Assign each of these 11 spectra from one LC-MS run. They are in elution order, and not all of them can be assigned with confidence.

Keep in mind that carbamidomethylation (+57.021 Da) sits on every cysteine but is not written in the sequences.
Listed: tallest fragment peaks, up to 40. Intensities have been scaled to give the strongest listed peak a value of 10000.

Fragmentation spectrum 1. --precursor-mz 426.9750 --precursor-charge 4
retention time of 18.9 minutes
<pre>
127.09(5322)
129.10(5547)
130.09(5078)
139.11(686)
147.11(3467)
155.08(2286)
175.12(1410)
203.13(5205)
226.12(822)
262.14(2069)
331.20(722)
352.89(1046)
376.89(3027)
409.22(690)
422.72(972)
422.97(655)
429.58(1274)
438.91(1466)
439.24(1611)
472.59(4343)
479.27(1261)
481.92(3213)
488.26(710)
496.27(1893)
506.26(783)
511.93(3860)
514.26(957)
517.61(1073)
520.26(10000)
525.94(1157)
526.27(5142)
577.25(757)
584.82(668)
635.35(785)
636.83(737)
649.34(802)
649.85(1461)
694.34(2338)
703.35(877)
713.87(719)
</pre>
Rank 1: GPPRPRPVRDGEEDK [0.90]
Fragment assignments: 147.11: y1, 262.14: y2, 577.25: y5, 517.61: y13(3+), 155.08: b2, 331.20: b6(2+), 376.89: b10(3+), 438.91: b12(3+), 481.92: b13(3+), 520.26: b14(3+), 129.10: y1-H2O, 130.09: y1-NH3, 488.26: b5-NH3, 584.82: b11-NH3(2+), 649.34: b12-NH3(2+), 713.87: b13-NH3(2+), 127.09: a2, 422.72: p-NH3(4+), 422.97: p-NH3(4+) 13C, 439.24: b12(3+) 13C

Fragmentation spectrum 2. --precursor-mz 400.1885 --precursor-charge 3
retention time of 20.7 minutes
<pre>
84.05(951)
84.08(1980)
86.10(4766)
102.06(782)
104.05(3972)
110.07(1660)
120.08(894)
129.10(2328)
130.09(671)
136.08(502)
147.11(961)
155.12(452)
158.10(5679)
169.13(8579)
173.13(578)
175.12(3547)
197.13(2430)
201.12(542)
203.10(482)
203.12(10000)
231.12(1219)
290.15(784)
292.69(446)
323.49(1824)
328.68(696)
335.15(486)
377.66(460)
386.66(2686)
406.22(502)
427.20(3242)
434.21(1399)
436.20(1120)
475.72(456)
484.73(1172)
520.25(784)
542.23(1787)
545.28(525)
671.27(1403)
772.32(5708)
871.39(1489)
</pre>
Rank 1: MVPVTEDHDR [0.99]
Fragment assignments: 175.12: y1, 290.15: y2, 427.20: y3, 542.23: y4, 671.27: y5, 772.32: y6, 386.66: y6(2+), 871.39: y7, 436.20: y7(2+), 484.73: y8(2+), 323.49: y8(3+), 231.12: b2, 377.66: y6-H2O(2+), 475.72: y8-H2O(2+), 203.12: a2, 169.13: int(VP-CO), 173.13: int(VT-CO), 197.13: int(VP), 201.12: int(VT), 84.05: imm E-H2O, 102.06: imm E, 104.05: imm M, 110.07: imm H

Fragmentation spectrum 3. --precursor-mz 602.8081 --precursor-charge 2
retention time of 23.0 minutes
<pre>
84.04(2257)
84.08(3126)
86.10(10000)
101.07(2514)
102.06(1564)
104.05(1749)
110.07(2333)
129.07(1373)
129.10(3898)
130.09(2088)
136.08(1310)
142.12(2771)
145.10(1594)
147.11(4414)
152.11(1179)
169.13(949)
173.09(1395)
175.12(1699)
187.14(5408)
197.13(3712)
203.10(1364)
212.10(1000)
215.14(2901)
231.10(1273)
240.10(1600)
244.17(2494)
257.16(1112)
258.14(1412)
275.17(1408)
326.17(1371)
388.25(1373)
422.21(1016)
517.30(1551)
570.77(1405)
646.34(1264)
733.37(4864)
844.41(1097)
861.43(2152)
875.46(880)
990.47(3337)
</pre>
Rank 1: LTEQSEELQK [0.99]
Fragment assignments: 147.11: y1, 275.17: y2, 388.25: y3, 517.30: y4, 646.34: y5, 733.37: y6, 861.43: y7, 990.47: y8, 215.14: b2, 129.10: y1-H2O, 130.09: y1-NH3, 257.16: y2-H2O, 258.14: y2-NH3, 844.41: y7-NH3, 422.21: y7-H2O(2+), 197.13: b2-H2O, 326.17: b3-H2O, 187.14: a2, 203.10: int(TE-CO), 231.10: int(TE), 84.04: imm E-H2O, 84.08: imm K-NH3, 86.10: imm L/I, 101.07: imm Q, 102.06: imm E

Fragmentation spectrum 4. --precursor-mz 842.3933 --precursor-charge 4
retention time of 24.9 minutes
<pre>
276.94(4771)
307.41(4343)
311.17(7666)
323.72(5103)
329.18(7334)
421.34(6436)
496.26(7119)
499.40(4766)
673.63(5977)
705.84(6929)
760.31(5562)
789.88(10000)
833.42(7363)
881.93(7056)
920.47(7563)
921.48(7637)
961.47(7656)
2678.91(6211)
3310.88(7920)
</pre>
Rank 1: LNTAGAESTSDRQDASPSPASSSSAAHQTEHLR [0.60]
Fragment assignments: 920.47: y7, 496.26: y8(2+), 705.84: y13(2+), 789.88: y15(2+), 881.93: y17(2+), 329.18: b3, 311.17: b3-H2O

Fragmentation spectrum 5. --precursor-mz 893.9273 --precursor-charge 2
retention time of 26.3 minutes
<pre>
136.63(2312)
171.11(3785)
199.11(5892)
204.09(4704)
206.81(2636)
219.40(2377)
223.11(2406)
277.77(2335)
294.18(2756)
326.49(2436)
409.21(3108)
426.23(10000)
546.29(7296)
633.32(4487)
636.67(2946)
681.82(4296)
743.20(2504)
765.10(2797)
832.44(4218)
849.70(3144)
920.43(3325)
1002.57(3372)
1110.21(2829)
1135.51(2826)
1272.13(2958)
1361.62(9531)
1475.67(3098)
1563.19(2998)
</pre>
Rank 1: TPINPESQSAESPQSSK [0.90]
Fragment assignments: 546.29: y5, 633.32: y6, 920.43: y9, 1135.51: y11, 1361.62: y13, 1475.67: y14, 199.11: b2, 426.23: b4, 294.18: b3-H2O, 409.21: b4-NH3, 171.11: a2

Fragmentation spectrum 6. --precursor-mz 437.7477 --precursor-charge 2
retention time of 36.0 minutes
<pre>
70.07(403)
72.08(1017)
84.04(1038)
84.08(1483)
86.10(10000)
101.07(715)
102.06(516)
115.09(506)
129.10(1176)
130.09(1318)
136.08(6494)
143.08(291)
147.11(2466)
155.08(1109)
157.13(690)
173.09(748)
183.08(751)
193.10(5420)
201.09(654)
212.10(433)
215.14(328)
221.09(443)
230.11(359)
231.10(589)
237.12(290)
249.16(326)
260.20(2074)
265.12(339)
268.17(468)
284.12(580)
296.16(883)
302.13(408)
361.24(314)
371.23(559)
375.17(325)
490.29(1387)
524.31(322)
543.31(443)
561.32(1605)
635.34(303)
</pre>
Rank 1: EALATELK [0.99]
Fragment assignments: 147.11: y1, 260.20: y2, 490.29: y4, 561.32: y5, 201.09: b2, 129.10: y1-H2O, 130.09: y1-NH3, 371.23: y3-H2O, 543.31: y5-H2O, 183.08: b2-H2O, 296.16: b3-H2O, 102.06: a1, 173.09: a2, 231.10: int(TE), 284.12: int(ATE-H2O), 302.13: int(ATE), 84.04: imm E-H2O, 84.08: imm K-NH3, 86.10: imm L/I

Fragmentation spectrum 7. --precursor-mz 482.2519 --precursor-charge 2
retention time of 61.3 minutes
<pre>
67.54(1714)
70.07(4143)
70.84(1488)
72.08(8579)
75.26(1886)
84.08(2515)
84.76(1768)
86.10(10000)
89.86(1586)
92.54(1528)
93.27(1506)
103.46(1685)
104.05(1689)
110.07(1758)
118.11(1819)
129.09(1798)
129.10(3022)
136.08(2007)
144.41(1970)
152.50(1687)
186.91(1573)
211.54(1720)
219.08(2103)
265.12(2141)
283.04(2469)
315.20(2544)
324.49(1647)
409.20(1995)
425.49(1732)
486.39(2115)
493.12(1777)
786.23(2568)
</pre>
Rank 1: MSVPFSPAK [0.90]
Fragment assignments: 315.20: y3, 219.08: b2, 129.10: y1-H2O, 70.07: imm P, 72.08: imm V, 84.08: imm K-NH3, 104.05: imm M

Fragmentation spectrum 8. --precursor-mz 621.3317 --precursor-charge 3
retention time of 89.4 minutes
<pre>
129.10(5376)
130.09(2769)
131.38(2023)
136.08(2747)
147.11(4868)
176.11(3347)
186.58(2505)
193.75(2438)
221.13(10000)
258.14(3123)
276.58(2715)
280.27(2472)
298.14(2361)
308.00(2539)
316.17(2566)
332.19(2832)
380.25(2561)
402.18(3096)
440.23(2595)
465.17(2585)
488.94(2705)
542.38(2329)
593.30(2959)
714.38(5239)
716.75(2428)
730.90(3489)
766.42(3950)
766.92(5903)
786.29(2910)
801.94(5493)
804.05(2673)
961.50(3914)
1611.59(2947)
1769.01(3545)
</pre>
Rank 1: AGMAAMIVRPGLTFNGQK [0.90]
Fragment assignments: 147.11: y1, 332.19: y3, 593.30: y5, 961.50: y9, 730.90: y13(2+), 766.42: y14(2+), 801.94: y15(2+), 402.18: b5, 129.10: y1-H2O, 130.09: y1-NH3, 258.14: y2-NH3, 316.17: int(AMI), 766.92: y14(2+) 13C

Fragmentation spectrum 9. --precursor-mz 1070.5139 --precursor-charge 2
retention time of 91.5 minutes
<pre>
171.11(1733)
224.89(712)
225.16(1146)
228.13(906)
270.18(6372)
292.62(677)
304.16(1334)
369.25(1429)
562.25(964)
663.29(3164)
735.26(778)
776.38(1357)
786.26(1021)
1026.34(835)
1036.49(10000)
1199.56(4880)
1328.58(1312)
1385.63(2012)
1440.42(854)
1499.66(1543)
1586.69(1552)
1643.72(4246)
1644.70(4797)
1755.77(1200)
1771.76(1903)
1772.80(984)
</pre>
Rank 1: GLVVQGSNGEYPYLTEEER [0.99]
Fragment assignments: 304.16: y2, 562.25: y4, 663.29: y5, 776.38: y6, 1036.49: y8, 1199.56: y9, 1385.63: y11, 1499.66: y12, 1586.69: y13, 1643.72: y14, 171.11: b2, 270.18: b3, 369.25: b4, 228.13: int(VQ)

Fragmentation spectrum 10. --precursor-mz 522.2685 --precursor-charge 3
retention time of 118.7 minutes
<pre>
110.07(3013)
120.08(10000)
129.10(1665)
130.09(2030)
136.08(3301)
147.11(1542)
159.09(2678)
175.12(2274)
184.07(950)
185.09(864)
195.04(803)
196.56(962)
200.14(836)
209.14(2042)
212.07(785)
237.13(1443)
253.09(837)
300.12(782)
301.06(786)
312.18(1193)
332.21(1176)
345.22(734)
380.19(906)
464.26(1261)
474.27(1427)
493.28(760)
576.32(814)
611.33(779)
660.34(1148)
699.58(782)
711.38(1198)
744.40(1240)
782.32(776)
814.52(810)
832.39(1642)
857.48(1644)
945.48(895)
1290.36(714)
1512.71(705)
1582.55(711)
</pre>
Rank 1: NNGAGFFLEHLAFK [0.90]
Fragment assignments: 147.11: y1, 744.40: y6, 857.48: y7, 576.32: y9(2+), 129.10: y1-H2O, 130.09: y1-NH3, 660.34: y12-NH3(2+), 212.07: b2-NH3, 380.19: int(LEH), 493.28: int(LEHL), 110.07: imm H, 120.08: imm F

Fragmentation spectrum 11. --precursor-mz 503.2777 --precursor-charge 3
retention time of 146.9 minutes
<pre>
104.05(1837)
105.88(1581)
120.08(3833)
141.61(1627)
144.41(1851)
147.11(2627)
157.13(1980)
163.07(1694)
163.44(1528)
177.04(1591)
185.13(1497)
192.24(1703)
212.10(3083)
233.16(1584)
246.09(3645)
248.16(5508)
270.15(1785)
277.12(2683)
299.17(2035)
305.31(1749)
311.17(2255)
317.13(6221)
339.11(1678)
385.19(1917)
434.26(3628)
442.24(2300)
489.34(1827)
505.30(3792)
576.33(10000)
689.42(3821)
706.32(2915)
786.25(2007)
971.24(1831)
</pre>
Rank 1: MNAIFEIIAASVTK [0.99]
Fragment assignments: 147.11: y1, 248.16: y2, 434.26: y4, 505.30: y5, 576.33: y6, 689.42: y7, 246.09: b2, 317.13: b3, 706.32: b6, 157.13: int(AI-CO), 185.13: int(AI), 277.12: int(FE), 299.17: int(NAI), 104.05: imm M, 120.08: imm F

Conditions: Sample organism: Sparus aurata. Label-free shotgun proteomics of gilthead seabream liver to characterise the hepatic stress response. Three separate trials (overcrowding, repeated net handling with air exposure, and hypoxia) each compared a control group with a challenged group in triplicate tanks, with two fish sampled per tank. Recorded for this sample: material: liver; trial: overcrowding; time: 54 days. The proteins were cleaved with trypsin. Source instrument: Q Exactive.